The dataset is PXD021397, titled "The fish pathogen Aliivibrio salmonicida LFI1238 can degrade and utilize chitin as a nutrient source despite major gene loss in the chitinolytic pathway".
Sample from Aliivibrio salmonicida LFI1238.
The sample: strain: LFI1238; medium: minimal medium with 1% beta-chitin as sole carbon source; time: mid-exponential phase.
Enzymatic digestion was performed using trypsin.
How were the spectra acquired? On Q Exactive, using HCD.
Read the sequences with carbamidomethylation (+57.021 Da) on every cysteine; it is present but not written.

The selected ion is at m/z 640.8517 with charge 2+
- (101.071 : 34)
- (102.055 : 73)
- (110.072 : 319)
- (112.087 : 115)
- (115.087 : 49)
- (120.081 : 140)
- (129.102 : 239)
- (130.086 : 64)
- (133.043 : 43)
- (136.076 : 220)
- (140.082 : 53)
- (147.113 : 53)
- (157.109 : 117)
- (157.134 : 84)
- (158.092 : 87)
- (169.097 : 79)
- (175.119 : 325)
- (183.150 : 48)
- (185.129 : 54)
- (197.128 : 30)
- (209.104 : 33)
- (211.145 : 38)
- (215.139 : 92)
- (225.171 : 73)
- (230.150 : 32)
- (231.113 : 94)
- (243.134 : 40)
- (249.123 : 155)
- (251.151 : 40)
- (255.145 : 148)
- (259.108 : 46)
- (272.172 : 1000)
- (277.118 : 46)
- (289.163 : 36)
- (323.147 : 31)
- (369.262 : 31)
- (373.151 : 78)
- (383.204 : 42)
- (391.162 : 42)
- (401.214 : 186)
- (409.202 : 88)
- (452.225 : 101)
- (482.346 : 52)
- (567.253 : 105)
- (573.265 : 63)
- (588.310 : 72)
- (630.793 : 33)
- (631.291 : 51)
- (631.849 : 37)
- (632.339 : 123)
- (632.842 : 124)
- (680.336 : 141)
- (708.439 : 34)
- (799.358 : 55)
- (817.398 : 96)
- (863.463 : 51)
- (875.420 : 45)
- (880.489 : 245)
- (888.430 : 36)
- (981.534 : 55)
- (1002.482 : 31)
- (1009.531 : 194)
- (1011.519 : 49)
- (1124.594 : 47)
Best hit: RIVLPEGDEPR
Probability: 0.99
Also possible: n/a
Chemical formula: C55H93N17O18
Precursor mass error: +0.3 ppm
Backbone bonds with an ion: 8 of 10
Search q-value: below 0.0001
Protein: Phosphate acetyltransferase (pta, B6EI60)
Protein positions: 405-415
Taxon: Aliivibrio salmonicida
Order not shown by the fragments: P5-E6, G7-D8
Peak identities: y1 at 175.12, y2 at 272.17, y3 at 401.21, y5 at 573.27, y7 at 799.36, y9 at 1011.52, y10 at 1124.59, b3 at 369.26, b4 at 482.35, b6 at 708.44, b8 at 880.49, b9 at 1009.53, y1-H2O at 157.11, y1-NH3 at 158.09, y2-NH3 at 255.15, y3-H2O at 383.20, b8-NH3 at 863.46, a9 at 981.53, parent-H2O++ at 631.85, parent-NH3++ at 632.34, internal LP-CO at 183.15, internal LP at 211.15, immonium E at 102.06, immonium R-NH3 at 112.09, parent-NH3++ isotope at 632.84
Probably co-isolated: EFNAHLDNYR (2+), giving b2 at 277.12, b3 at 391.16, y3 at 452.23, y4 at 567.25, y5 at 680.34, y6 at 817.40, y7 at 888.43, y8 at 1002.48